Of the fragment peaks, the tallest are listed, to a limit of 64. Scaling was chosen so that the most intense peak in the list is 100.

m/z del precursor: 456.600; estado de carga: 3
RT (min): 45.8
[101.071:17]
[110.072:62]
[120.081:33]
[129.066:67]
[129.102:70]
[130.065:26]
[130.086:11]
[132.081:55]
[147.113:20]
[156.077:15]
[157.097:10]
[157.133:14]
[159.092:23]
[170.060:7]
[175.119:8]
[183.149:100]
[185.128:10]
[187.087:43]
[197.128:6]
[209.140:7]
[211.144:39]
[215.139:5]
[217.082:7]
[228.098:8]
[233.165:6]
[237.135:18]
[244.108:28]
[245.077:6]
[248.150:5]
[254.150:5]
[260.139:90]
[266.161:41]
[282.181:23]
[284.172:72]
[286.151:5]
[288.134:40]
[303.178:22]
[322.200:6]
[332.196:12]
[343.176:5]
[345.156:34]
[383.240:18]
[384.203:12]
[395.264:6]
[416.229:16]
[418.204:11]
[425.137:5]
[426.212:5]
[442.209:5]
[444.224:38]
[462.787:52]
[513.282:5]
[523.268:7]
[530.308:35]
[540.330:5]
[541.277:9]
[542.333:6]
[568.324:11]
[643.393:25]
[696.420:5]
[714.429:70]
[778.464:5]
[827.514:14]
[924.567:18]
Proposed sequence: TWGVPIALFVHK, 0.99
PTMs: none
Chemical formula: C68H102N16O14
Share of listed intensity explained: 76%
Bonds covered: 10 of 11
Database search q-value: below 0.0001
Source protein: Isoleucine--tRNA ligase (ileS, B6EMY6)
Organism: Aliivibrio salmonicida
Precursor neutral mass: 1366.778 Da
Residues whose order the peaks leave open: T1-W2
Fragment ions:
183.149	internal-PI-CO
260.139	a2
284.172	y2
714.429	y6
129.102	y1-H2O
110.072	H immonium
462.787	y8²⁺
266.161	y2-H2O
288.134	b2
211.144	internal-PI
444.224	b4
530.308	y4
345.156	b3
120.081	F immonium
244.108	internal-WG
643.393	y5
159.092	W immonium
282.181	internal-PIA
147.113	y1
383.240	y3
237.135	internal-VH
924.567	y8
416.229	a4
157.133	internal-IA-CO
827.514	y7
384.203	internal-FVH
332.196	internal-ALF
130.086	y1-NH3
157.097	internal-GV
185.128	internal-IA
541.277	b5
523.268	b5-H2O
209.140	internal-VH-CO
197.128	internal-VP
395.264	internal-PIAL
322.200	y5²⁺
542.333	internal-PIALF
254.150	internal-GVP
343.176	internal-WGV
513.282	y4-NH3
426.212	b4-H2O

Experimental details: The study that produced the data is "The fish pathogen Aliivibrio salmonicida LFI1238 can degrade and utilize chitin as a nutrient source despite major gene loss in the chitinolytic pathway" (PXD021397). Species: Aliivibrio salmonicida LFI1238. Sample details: strain: LFI1238; medium: minimal medium with 1% beta-chitin as sole carbon source; time: mid-exponential phase. Digestion of the proteins employed trypsin. Recorded with HCD fragmentation (instrument: Q Exactive).